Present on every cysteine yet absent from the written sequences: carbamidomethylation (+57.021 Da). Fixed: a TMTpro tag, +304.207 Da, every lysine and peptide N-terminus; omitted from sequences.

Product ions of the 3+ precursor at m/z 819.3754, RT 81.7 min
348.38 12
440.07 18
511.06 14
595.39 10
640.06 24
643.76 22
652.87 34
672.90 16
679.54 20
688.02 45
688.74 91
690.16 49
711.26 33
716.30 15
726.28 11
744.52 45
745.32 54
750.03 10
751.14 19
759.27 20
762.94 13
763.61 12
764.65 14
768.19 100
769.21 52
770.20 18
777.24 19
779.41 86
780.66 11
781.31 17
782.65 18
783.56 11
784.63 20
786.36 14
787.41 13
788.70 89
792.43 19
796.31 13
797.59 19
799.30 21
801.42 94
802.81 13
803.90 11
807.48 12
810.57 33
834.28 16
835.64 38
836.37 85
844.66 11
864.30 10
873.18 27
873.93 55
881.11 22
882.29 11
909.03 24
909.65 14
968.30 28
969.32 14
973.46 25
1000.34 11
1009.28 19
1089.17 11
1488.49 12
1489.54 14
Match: AGGAESGPEEDALSLGAEACNF
Estimated confidence: 0.90
Could also be: -
PTMs: only the fixed ones; Explained intensity: 57%; Backbone bonds with an ion: 13 of 21; From protein: Synaptopodin 2-like protein (SYNPO2L, Q9H987); Protein's organism: Homo sapiens; Neutral mass: 2455.104 Da; Specificity: one end was not made by the enzyme; Residues whose order the peaks leave open: A1-E5, P8-D11, N21-F22
Fragment annotation:
440.07  y3
511.06  y4
640.06  y5
711.26  y6
768.19  y7
881.11  y8
968.30  y9
690.16  b5
777.24  b6
834.28  b7
652.87  b11²⁺
688.74  b12²⁺
1488.49  b13
745.32  b13²⁺
788.70  b14²⁺
844.66  b15²⁺
873.18  b16²⁺
909.03  b17²⁺
973.46  b18²⁺
1009.28  b19²⁺
1089.17  b20²⁺
751.14  y7-NH3
759.27  b6-H2O
643.76  b11-H2O²⁺
779.41  b14-H2O²⁺
835.64  b15-H2O²⁺
864.30  y8-NH3 or b16-H2O²⁺
769.21  y7+i
882.29  y8+i
969.32  y9+i

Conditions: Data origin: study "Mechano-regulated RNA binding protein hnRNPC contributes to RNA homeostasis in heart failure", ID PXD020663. Sample organism: Homo sapiens. Digest: trypsin. These are CID spectra acquired on Orbitrap Fusion Lumos. The fragment scans are low resolution (about ±0.5 m/z).